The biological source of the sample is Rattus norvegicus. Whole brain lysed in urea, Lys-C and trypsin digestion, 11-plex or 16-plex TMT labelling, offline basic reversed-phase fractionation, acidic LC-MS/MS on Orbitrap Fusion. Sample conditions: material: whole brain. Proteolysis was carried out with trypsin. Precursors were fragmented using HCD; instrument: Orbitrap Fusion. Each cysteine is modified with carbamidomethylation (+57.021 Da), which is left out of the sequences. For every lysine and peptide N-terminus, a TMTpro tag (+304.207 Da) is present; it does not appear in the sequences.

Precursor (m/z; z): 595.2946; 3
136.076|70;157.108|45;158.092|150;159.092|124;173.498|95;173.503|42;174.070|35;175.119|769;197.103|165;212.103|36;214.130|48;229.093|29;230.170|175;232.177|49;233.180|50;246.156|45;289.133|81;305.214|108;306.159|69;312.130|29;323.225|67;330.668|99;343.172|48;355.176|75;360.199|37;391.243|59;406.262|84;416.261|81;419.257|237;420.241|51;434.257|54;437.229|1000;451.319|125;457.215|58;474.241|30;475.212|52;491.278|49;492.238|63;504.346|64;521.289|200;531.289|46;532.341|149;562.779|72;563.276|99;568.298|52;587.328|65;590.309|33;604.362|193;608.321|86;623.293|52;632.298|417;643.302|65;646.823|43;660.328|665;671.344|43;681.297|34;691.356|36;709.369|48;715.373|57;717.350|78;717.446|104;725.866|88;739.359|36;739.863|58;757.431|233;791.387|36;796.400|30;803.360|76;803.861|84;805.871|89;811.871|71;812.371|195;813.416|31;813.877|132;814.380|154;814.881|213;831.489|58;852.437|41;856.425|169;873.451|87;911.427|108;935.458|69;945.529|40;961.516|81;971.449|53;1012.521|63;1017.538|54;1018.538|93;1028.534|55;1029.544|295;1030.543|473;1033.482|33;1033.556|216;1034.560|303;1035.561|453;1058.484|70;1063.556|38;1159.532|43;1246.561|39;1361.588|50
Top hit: TDSTSDGRPAWMR
Estimated probability: 99%
Lower-ranked matches: none found
Elemental formula: C68[13C]7H119N21[15N]2O25S
Calculated mass: 1782.8644 Da
Cleavages seen: 11 of 12
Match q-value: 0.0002
Species: Rattus norvegicus
Precursor neutral mass: 1782.862 Da
Residues the ladder does not order: G7-R8
Peak labels: 157.108 y1-H2O, 158.092 y1-NH3, 159.092 imm(W), 175.119 y1, 214.130 int. GR, 289.133 y2-NH3, 305.214 cleaved tag, 306.159 y2, 330.668 y5^2, 355.176 int. PAW, 406.262 b1, 437.229 y7^2, 475.212 y3-NH3, 492.238 y3, 521.289 b2, 562.779 b8^2, 563.276 y4, 590.309 b3-H2O, 608.321 b3, 623.293 y11-H2O^2, 632.298 y11^2, 643.302 y5-NH3, 646.823 b10^2, 660.328 y5, 681.297 y12-NH3^2, 691.356 b4-H2O, 709.369 b4, 739.863 b11^2, 796.400 b5, 856.425 y7-NH3, 873.451 y7, 911.427 b6, 971.449 y8-NH3, 1058.484 y9-NH3, 1159.532 y10-NH3, 1246.561 y11-NH3, 1361.588 y12-NH3